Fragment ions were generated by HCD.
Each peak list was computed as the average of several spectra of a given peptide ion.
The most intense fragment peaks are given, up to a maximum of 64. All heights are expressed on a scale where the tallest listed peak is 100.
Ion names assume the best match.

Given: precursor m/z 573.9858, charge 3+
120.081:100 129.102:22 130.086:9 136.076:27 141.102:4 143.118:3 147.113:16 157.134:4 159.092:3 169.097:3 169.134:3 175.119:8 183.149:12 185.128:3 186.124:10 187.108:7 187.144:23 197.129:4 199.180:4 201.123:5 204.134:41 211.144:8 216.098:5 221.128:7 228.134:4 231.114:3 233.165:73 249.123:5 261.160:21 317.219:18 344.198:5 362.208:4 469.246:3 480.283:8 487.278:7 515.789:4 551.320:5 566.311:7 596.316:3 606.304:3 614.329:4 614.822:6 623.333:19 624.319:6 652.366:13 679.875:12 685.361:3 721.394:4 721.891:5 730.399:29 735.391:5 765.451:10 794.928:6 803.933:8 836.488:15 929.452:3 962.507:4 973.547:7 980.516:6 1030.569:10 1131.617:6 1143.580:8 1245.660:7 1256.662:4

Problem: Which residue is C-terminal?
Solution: K (lysine).

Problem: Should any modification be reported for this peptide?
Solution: No, none to report.

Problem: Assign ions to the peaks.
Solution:
ion	m/z
imm. F	120.081
y1-H2O	129.102
y1-NH3	130.086
imm. Y	136.076
y1	147.113
internal AI-CO	157.134
internal AI	185.128
y2-H2O	186.124
y2-NH3	187.108
y2	204.134
internal NT	216.098
internal FT-CO	221.128
internal LN	228.134
internal FT-H2O	231.114
a2	233.165
internal FT	249.123
b2	261.160
y3	317.219
b3-H2O	344.198
b3	362.208
b9-H2O++	469.246
y4	480.283
y9++	487.278
y10++	515.789
y5	551.320
y11++	566.311
y12-H2O++	614.329
y12-NH3++	614.822
y12++	623.333
y6	652.366
y13++	679.875
y14-H2O++	721.394
y14-NH3++	721.891
y14++	730.399
y7	765.451
y15-H2O++	794.928
y15++	803.933
y8	836.488
y9	973.547
y10	1030.569
y11	1131.617
y12	1245.660

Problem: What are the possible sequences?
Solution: LFTLNTGHAITAYLGK
Certainty: 99%

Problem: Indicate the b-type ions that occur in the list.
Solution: b2 and b3.

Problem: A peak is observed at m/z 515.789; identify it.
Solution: At m/z 515.789: y10++, corresponding to the last 10 residues (GHAITAYLGK), charge 2+.

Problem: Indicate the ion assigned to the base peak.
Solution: The ion at m/z 120.081 is imm. F, corresponding to the immonium ion of phenylalanine.

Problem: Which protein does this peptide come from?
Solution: Mannitol-1-phosphate 5-dehydrogenase (mtlD, P09424), residues 213 to 228.